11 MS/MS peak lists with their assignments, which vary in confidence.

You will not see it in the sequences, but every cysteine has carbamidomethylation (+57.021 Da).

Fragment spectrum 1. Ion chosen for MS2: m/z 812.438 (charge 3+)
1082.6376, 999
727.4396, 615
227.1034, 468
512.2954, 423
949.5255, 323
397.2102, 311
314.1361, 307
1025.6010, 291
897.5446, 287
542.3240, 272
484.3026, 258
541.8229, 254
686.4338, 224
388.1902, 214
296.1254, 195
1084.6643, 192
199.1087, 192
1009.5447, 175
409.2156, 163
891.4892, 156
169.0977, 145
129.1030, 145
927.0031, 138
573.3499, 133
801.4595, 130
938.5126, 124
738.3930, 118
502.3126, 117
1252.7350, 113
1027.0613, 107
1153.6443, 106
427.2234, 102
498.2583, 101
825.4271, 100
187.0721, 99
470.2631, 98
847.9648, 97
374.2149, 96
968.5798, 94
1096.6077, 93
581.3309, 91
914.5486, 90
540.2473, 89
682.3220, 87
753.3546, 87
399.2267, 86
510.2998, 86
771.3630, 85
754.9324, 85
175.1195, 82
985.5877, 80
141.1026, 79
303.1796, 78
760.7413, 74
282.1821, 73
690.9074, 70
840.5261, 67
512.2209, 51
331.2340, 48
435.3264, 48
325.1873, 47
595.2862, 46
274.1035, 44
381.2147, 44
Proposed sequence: GVPESLASGEGAGAGLPALDLAKAQR
Est. probability: 99%
Share of listed intensity explained: 48%; Backbone bonds with an ion: 17 of 25; Species: Homo sapiens; Measured neutral mass: 2434.292 Da; Stretches of unproven order: G1-E4, S5-L6, G9-E10, G11-A12, G13-A14, G15-L16
Fragment ions:
ion	m/z
y10	1082.6376
internal PALD	397.2102
internal PES	314.1361
y10^2 iso1	542.3240
y4-H2O	484.3026
y10^2	541.8229
y6	686.4338
internal PES-H2O	296.1254
y19^2	891.4892
a2	129.1030
y20^2	927.0031
y5	573.3499
y7	801.4595
y4	502.3126
y12	1252.7350
y22^2	1027.0613
internal PESL	427.2234
internal PESLA	498.2583
y18^2	847.9648
y3	374.2149
internal PALDLA	581.3309
y8	914.5486
y16^2	754.9324
y1	175.1195
y9	985.5877
y2	303.1796
internal LPA	282.1821
y14^2	690.9074
internal SGE	274.1035

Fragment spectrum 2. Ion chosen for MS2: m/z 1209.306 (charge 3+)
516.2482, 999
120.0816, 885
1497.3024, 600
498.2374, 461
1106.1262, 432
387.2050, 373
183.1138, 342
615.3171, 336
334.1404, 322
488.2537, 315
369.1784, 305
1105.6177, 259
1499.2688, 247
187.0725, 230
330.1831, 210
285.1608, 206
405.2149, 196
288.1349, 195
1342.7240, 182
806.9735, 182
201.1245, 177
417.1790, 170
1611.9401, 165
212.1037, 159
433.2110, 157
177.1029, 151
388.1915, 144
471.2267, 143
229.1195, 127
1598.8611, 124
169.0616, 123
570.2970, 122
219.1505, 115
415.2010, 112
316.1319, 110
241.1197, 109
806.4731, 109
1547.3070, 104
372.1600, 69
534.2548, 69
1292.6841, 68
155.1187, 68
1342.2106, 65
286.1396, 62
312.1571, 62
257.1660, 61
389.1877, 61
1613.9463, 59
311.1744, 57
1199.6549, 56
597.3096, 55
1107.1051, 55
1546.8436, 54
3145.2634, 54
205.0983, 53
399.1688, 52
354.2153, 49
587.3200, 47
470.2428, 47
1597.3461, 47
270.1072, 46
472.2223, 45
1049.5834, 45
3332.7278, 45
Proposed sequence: EGFVTVPNVTWADIGALEDIREELTMAILAPVR
Est. probability: 90%
Share of listed intensity explained: 66%; Backbone bonds with an ion: 9 of 32; Species: Homo sapiens; Measured neutral mass: 3624.896 Da; Stretches of unproven order: E1-G2, P7-V9, T10-D13, I14-D19, I20-R21, E22-R33
Fragment ions:
ion	m/z
b5-H2O	516.2482
immonium F	120.0816
y27^2	1497.3024
y20^2 iso1	1106.1262
internal VTW	387.2050
internal VT-H2O	183.1138
b6-H2O	615.3171
b3	334.1404
y20^2	1105.6177
b2	187.0725
a4	405.2149
internal TW	288.1349
y12	1342.7240
y14^2 iso1	806.9735
internal VT	201.1245
y14	1611.9401
internal PN	212.1037
b4	433.2110
internal GF-CO	177.1029
internal DI	229.1195
b2-H2O	169.0616
b4-H2O	415.2010
b3-H2O	316.1319
y14^2	806.4731
b5	534.2548
y24^2	1342.2106
internal DIG	286.1396
internal VPN	311.1744
y28^2	1546.8436
internal GF	205.0983
y3-NH3	354.2153
y29^2	1597.3461

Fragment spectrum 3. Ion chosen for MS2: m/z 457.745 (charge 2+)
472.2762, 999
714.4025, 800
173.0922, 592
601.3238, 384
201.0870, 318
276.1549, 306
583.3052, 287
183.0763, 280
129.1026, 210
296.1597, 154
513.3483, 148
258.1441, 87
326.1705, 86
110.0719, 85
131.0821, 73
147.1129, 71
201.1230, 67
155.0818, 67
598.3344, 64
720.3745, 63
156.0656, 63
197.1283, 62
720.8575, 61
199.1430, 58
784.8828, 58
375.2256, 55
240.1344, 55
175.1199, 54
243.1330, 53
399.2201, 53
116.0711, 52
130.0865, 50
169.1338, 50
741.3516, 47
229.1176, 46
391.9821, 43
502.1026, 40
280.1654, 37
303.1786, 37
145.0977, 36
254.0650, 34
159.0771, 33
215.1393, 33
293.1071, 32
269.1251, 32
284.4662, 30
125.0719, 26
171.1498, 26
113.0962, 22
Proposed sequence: [Acetyl]-GTLEPVEK
Est. probability: 99%
Share of listed intensity explained: 79%; Backbone bonds with an ion: 6 of 7; Measured neutral mass: 913.475 Da; Stretches of unproven order: G1-T2
Fragment ions:
ion	m/z
y4	472.2762
y6	714.4025
a2	173.0922
y5	601.3238
b2	201.0870
y2	276.1549
y5-H2O	583.3052
b2-H2O	183.0763
y1-H2O	129.1026
b3-H2O	296.1597
y2-H2O	258.1441
internal EPV	326.1705
y1	147.1129
internal VE-CO	201.1230
internal PV	197.1283
y3	375.2256
internal LE	243.1330
y7-H2O^2	399.2201
y1-NH3	130.0865
internal PV-CO	169.1338
internal VE	229.1176
internal TL	215.1393

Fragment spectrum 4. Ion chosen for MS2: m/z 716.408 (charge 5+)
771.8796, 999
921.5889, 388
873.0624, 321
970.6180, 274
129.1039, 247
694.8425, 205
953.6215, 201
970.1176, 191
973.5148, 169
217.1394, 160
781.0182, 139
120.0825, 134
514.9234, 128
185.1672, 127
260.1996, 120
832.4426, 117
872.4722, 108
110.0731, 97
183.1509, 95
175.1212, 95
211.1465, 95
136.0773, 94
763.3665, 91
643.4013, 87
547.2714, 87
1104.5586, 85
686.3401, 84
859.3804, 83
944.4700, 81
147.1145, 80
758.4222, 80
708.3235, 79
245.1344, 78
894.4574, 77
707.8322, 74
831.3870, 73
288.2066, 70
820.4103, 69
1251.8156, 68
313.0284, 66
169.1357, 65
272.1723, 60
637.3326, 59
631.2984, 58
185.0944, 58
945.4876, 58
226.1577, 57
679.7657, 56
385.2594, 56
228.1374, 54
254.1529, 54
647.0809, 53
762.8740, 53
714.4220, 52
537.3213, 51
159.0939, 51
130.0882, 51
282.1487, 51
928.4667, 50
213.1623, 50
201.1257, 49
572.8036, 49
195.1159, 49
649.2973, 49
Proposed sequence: KPPYGHVDIHEDPGPPPPSPLVGLKPLQLLEIK
Est. probability: 90%
Share of listed intensity explained: 66%; Backbone bonds with an ion: 14 of 32; Species: Homo sapiens; Measured neutral mass: 3577.004 Da; Stretches of unproven order: K1-P2, P3-D8, I9-H10, P13-G14, P18-S19, P20-V22, G23-K25, P26-E31
Fragment ions:
ion	m/z
b14^2	771.8796
y17^2	921.5889
y16^2	873.0624
y18^2 iso1	970.6180
y1-H2O	129.1039
b12^2	694.8425
y8	953.6215
y18^2	970.1176
y14^2	781.0182
b14^3	514.9234
internal LV-CO	185.1672
y2	260.1996
immonium H	110.0731
internal PL-CO	183.1509
internal PL	211.1465
immonium Y	136.0773
b14-NH3^2	763.3665
b15^3	547.2714
y1	147.1145
b8	894.4574
b15^2	820.4103
y11	1251.8156
b11^2	637.3326
internal PS	185.0944
b2	226.1577
y18^3	647.0809
b14-H2O^2	762.8740
y1-NH3	130.0882
internal PPS	282.1487
internal LV	213.1623
b10^2	572.8036
internal PP	195.1159

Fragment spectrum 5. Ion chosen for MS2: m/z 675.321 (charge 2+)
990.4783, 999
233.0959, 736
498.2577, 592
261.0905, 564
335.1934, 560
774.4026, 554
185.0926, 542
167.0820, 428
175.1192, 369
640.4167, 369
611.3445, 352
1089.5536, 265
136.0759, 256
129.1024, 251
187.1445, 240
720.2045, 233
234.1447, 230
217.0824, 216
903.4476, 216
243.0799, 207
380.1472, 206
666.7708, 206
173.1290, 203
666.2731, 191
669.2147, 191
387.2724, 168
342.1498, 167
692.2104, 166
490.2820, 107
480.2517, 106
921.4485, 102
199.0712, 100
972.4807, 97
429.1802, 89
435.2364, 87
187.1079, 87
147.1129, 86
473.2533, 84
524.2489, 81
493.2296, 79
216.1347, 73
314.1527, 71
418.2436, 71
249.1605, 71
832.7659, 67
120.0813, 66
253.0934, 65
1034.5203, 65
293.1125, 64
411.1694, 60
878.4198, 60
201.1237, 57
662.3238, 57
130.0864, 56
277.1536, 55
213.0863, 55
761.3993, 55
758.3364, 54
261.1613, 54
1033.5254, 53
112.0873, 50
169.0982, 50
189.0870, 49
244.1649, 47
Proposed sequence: EMVSQ[Deamidated]YLYTSK
Est. probability: 99%
Share of listed intensity explained: 60%; Backbone bonds with an ion: 9 of 10; Species: Homo sapiens; Measured neutral mass: 1348.627 Da; Stretches of unproven order: E1-M2
Fragment ions:
ion	m/z
y8	990.4783
a2	233.0959
y4	498.2577
b2	261.0905
y3	335.1934
y6	774.4026
y5	611.3445
y9	1089.5536
immonium Y	136.0759
y1-H2O	129.1024
y2	234.1447
internal SQ[Deamidated]	217.0824
y7	903.4476
b2-H2O	243.0799
internal SQ[Deamidated]Y	380.1472
b3-H2O	342.1498
y4-H2O	480.2517
internal SQ[Deamidated]-H2O	199.0712
b4-H2O	429.1802
internal VS	187.1079
y1	147.1129
internal SQ[Deamidated]YL	493.2296
y2-H2O	216.1347
internal YL-CO	249.1605
internal Q[Deamidated]Y	293.1125
y1-NH3	130.0864
internal YL	277.1536
internal VS-H2O	169.0982
internal TS	189.0870

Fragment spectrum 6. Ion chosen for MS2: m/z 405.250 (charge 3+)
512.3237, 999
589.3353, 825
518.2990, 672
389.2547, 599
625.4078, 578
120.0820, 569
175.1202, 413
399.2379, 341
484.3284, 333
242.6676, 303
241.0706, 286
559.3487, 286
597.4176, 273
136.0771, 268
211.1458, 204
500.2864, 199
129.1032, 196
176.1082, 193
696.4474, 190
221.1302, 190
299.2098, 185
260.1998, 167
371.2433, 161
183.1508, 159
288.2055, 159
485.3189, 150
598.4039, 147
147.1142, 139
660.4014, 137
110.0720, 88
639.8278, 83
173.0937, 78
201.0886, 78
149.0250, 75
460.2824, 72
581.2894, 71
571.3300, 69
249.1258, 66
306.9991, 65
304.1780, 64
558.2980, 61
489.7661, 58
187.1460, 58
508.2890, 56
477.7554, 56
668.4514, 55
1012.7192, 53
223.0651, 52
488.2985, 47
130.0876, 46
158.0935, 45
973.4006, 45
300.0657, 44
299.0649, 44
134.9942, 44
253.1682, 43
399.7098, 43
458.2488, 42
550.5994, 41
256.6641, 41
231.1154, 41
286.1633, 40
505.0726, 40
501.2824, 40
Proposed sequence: IREILAETIR
Est. probability: 99%
Share of listed intensity explained: 55%; Backbone bonds with an ion: 7 of 9; Species: Homo sapiens; Measured neutral mass: 1212.728 Da; Stretches of unproven order: I1-E3
Fragment ions:
ion	m/z
b4	512.3237
y5	589.3353
y4	518.2990
y3	389.2547
b5	625.4078
y1	175.1202
b3	399.2379
a4	484.3284
a5	597.4176
y4-H2O	500.2864
b6	696.4474
a3	371.2433
y2	288.2055
internal AE-CO	173.0937
internal AE	201.0886
y5-H2O	571.3300
a6	668.4514
y1-NH3	158.0935
b2-NH3	253.1682
b4^2	256.6641
y5-H2O^2	286.1633

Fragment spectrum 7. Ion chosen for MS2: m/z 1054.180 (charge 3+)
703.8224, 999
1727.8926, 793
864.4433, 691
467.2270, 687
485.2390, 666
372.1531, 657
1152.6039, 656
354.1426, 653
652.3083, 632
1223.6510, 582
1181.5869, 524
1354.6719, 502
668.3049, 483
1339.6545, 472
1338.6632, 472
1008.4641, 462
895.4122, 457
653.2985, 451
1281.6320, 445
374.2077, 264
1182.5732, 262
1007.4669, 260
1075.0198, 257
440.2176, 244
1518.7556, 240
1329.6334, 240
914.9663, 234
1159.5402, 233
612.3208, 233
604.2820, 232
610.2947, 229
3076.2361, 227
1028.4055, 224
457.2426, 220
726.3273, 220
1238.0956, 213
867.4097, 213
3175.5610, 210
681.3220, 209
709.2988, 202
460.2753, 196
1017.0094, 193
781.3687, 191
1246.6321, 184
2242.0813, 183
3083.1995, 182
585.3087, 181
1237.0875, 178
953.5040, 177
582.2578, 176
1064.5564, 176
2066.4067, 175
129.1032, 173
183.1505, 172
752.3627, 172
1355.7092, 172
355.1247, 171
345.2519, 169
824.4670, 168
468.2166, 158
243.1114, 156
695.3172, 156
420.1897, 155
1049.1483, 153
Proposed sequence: EGANINAQ[Deamidated]SQNGFTPLYMAAQENHIDVVK
Est. probability: 55%
Other possibilities: EGANINAQSQN[Deamidated]GFTPLYMAAQENHIDVVK, 30%; EGANINAQSQNGFTPLYMAAQENHIDVVK at M+1, 10%
Species: Homo sapiens; Measured neutral mass: 3159.518 Da
Fragment ions for the leading candidate:
ion	m/z
y15	1727.8926
y15^2	864.4433
b5-H2O	467.2270
b5	485.2390
b4	372.1531
y10	1152.6039
b4-H2O	354.1426
b7-H2O	652.3083
y11	1223.6510
y21^2	1181.5869
y12	1354.6719
y24^2	1338.6632
b7-NH3	653.2985
y23^2	1281.6320
internal PLY	374.2077
y24-H2O^2	1329.6334
y16^2	914.9663
y11^2	612.3208
a5	457.2426
y4	460.2753
y18^2	1017.0094
y22-H2O^2	1237.0875
y8	953.5040
b6-NH3	582.2578
y9-NH3	1064.5564
y1-H2O	129.1032
b4-NH3	355.1247
y3	345.2519
y7	824.4670
b5-NH3	468.2166
internal QN	243.1114
internal NGFT	420.1897

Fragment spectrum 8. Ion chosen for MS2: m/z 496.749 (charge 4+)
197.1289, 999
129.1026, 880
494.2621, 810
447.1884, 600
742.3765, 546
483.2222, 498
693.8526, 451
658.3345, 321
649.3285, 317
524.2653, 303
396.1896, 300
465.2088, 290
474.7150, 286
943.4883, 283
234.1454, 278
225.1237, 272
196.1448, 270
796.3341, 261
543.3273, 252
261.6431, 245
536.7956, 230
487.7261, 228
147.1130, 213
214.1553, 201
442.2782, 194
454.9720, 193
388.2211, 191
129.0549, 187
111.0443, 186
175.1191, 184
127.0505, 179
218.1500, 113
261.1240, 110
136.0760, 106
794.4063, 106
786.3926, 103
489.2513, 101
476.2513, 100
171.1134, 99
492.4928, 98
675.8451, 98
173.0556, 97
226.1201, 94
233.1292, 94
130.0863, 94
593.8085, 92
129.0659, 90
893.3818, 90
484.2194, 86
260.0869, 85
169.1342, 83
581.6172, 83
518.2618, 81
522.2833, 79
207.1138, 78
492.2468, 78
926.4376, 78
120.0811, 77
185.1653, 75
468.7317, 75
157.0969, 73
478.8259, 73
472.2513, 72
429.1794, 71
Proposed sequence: QLGDSPAEDKSSFKPYSK
Est. probability: 99%
Share of listed intensity explained: 51%; Backbone bonds with an ion: 10 of 17; Species: Homo sapiens; Measured neutral mass: 1982.967 Da; Stretches of unproven order: Q1-L2, G3-D4, D9-K10, S11-K14, P15-Y16
Fragment ions:
ion	m/z
y1-H2O	129.1026
y4	494.2621
y13^2	742.3765
b5-H2O	483.2222
y12^2	693.8526
y11^2	658.3345
y11-H2O^2	649.3285
y14^3	524.2653
b4-H2O	396.1896
y8	943.4883
y2	234.1454
b2-NH3	225.1237
y1	147.1130
a2	214.1553
internal PY	261.1240
immonium Y	136.0760
y4-H2O	476.2513
internal LG	171.1134
precursor-NH3^4	492.4928
internal GD	173.0556
internal PY-CO	233.1292
y1-NH3	130.0863
y10^2	593.8085
internal GDS	260.0869
y16^3	581.6172
precursor-H2O^4	492.2468
immonium F	120.0811
y8^2	472.2513

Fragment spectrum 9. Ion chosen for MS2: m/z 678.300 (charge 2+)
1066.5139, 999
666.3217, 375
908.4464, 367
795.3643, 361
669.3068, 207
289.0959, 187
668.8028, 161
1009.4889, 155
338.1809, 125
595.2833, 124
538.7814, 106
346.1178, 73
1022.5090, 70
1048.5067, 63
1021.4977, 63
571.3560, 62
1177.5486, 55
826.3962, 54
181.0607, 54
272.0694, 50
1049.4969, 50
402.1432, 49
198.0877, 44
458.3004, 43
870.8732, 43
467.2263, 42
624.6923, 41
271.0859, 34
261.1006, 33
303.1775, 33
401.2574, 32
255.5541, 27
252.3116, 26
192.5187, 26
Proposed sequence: CQGTLEAQEYR at M+1
Est. probability: 90%
Share of listed intensity explained: 82%; Backbone bonds with an ion: 8 of 10; Species: Homo sapiens; Measured neutral mass: 1354.585 Da (M+1 peak); Stretches of unproven order: C1-Q2, Y10-R11
Fragment ions:
ion	m/z
y9	1066.5139
y5	666.3217
y7	908.4464
y6	795.3643
precursor-H2O^2 iso1	669.3068
b2	289.0959
precursor-H2O^2	668.8028
y8	1009.4889
y2	338.1809
y4	595.2833
b3	346.1178
y9-H2O	1048.5067
y10-NH3	1177.5486
b2-NH3	272.0694
y9-NH3	1049.4969
y3	467.2263
b2-H2O	271.0859
a2	261.1006

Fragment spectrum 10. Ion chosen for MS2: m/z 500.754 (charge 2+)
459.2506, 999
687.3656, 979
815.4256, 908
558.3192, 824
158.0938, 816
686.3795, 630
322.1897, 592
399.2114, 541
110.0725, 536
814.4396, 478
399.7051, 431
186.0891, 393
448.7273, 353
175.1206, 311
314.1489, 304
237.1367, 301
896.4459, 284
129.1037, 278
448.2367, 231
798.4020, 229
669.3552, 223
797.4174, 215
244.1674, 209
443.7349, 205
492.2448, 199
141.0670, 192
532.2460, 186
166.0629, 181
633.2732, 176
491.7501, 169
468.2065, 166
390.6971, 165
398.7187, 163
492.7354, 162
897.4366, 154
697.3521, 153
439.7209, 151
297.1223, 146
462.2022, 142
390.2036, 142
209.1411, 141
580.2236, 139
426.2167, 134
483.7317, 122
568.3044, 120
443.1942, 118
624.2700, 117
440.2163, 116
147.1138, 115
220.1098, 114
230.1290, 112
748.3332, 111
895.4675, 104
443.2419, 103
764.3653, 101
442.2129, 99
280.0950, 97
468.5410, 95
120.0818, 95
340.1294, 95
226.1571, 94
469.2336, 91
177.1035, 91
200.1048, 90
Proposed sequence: NAQQ[Deamidated]VHFR
Est. probability: 90%
Other possibilities: NAQ[Deamidated]QVHFR, 5%
Share of listed intensity explained: 53%; Backbone bonds with an ion: 7 of 7; Species: Homo sapiens; Measured neutral mass: 999.493 Da; Stretches of unproven order: none
Fragment ions for the leading candidate:
ion	m/z
y3	459.2506
y5	687.3656
y6	815.4256
y4	558.3192
a2	158.0938
y2	322.1897
immonium H	110.0725
y6-NH3^2	399.7051
b2	186.0891
y1	175.1206
b3	314.1489
internal VH	237.1367
y6-NH3	798.4020
y7^2	443.7349
precursor-NH3^2	492.2448
precursor-H2O^2	491.7501
b3-NH3	297.1223
internal VH-CO	209.1411
b4	443.1942
immonium F	120.0818
internal AQ	200.1048

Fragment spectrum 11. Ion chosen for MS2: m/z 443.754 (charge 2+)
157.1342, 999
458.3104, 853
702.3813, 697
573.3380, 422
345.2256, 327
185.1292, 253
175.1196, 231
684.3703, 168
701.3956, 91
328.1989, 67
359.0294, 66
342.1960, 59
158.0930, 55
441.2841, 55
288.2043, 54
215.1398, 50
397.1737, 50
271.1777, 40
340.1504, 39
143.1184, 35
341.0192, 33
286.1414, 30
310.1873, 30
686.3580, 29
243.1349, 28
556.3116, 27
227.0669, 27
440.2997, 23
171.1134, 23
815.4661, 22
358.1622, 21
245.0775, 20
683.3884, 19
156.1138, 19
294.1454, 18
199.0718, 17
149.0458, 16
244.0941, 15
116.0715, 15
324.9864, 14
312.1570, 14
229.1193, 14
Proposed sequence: ALQ[Deamidated]DLGLR
Est. probability: 99%
Share of listed intensity explained: 89%; Backbone bonds with an ion: 7 of 7; Species: Homo sapiens; Measured neutral mass: 885.493 Da; Stretches of unproven order: none
Fragment ions:
ion	m/z
a2	157.1342
y4	458.3104
y6	702.3813
y5	573.3380
y3	345.2256
b2	185.1292
y1	175.1196
y6-H2O	684.3703
y3-NH3	328.1989
y1-NH3	158.0930
y4-NH3	441.2841
y2	288.2043
internal LQ[Deamidated]-CO	215.1398
y2-NH3	271.1777
internal LG-CO	143.1184
internal DLG	286.1414
internal LQ[Deamidated]	243.1349
y5-NH3	556.3116
y4-H2O	440.2997
internal LG	171.1134
y7	815.4661
internal LQ[Deamidated]D	358.1622
internal Q[Deamidated]D	245.0775
internal DL	229.1193

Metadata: In terms of species, the sample is from Homo sapiens. The proteins had been digested by trypsin. Dissociation method: HCD.